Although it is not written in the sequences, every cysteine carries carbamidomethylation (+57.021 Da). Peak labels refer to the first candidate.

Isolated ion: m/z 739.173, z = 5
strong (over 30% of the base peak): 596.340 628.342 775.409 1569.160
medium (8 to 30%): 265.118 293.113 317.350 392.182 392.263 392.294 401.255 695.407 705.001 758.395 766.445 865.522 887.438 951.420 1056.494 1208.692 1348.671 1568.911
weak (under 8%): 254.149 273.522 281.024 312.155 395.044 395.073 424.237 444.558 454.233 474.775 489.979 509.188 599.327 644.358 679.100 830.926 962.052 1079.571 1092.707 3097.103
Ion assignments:
y6 758.395
y7 887.438
y10 1348.671
y13++ 830.926
b8 766.445
b9 865.522
b10-H2O++ 474.775
Putative peptide: GIPKGEALVTYEDPSCVQSAIQWFKEHEFLGR
Estimated confidence: 60%
Alternative assignments: none in contention
Observed mass: 3690.829 Da

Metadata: Sample species: Schistosoma mansoni. Recorded for this sample: material: esophageal fragment; time: adult, 45 days after mouse infection. Peptides were generated by digestion with trypsin.